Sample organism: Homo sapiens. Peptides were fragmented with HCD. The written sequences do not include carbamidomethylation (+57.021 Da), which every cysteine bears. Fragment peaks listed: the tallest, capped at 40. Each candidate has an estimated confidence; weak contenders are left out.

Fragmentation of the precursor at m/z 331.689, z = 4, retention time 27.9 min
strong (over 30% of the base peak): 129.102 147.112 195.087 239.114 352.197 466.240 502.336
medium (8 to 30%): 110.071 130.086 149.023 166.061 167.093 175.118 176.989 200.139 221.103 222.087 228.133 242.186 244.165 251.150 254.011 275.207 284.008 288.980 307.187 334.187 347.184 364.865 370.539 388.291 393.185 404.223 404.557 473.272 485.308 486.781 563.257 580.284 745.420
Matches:
1. ITHLNNENLKK (prob. 0.99)
Mods: none | Elemental formula: C57H98N18O18 | Calculated monoisotopic mass: 1322.7306 Da | Matched intensity: 54% | Cleavages seen: 9 of 10 | Organism: Homo sapiens | Neutral mass: 1322.727 Da | Order not shown by the fragments: L4-N5
Peak identities: y1 = 147.112, y2 = 275.207, y3 = 388.291, y4 = 502.336, y6 = 745.420, y8²⁺ = 486.781, y9³⁺ = 370.539, y10³⁺ = 404.223, b3 = 352.197, b6²⁺ = 347.184, y1-H2O = 129.102, y1-NH3 = 130.086, y4-NH3 = 485.308, y5-H2O²⁺ = 307.187, b3-H2O = 334.187, internal-THLN = 466.240, H immonium = 110.071, y10³⁺ 13C = 404.557